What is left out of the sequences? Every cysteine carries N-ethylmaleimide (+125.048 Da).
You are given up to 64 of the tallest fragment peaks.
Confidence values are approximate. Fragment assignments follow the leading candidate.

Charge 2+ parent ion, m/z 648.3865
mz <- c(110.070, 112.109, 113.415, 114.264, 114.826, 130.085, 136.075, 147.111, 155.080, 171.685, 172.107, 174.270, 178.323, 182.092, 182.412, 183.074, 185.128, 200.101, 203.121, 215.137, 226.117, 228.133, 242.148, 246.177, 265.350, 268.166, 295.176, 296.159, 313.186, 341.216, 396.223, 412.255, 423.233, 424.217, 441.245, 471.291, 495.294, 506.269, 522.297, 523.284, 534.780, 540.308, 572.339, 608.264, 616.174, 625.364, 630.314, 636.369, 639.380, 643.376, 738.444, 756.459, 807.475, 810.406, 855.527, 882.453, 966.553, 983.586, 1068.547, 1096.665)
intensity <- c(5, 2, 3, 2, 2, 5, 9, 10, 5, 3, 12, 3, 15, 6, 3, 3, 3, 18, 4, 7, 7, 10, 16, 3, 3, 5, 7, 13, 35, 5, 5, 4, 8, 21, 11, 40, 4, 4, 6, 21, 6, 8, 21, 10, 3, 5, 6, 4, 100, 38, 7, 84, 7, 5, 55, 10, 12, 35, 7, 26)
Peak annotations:
mz,ion
147.111,y1 +K
246.177,y2 +V
471.291,y4 +PQ
572.339,y5 +T
643.376,y6 +A
756.459,y7 +I
855.527,y8 +V
983.586,y9 +Q
1096.665,y10 +L
200.101,b2 +QA
313.186,b3 +L
441.245,b4 +Q
540.308,b5 +V
130.085,y1-NH3
625.364,y6-H2O
738.444,y7-H2O
966.553,y9-NH3
182.092,b2-H2O
183.074,b2-NH3
295.176,b3-H2O
296.159,b3-NH3
423.233,b4-H2O
424.217,b4-NH3
522.297,b5-H2O
523.284,b5-NH3
636.369,b6-NH3
807.475,b8-H2O
172.107,a2
639.380,parent-H2O 2+
185.128,internal AL
226.117,internal PQ
228.133,internal QV
242.148,internal LQ
341.216,internal LQV
412.255,internal ALQV
Hits: {"QALQVIATPQVK": "99%"}
Molecular formula: C58H102N16O17
Monoisotopic mass: 1294.7609 Da
Precursor error: -1.9 ppm
Share of listed intensity explained: 83%
Bond coverage: 9 of 11
Protein: ATP-dependent DNA helicase II subunit 2 (KU80, A0A059XCF6)
Precursor neutral mass: 1294.758 Da
Stretches of unproven order: Q1-A2, P9-Q10

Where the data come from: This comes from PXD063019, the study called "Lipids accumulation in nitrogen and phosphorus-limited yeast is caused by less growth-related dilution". Organisms in this study: Yarrowia lipolytica and Rhodotorula toruloides. Experimental condition: strain: IFO0880; material: cells; method: label-free data-dependent acquisition, Orbitrap Fusion Lumos. The digesting enzyme was trypsin. Fragmentation mode: HCD.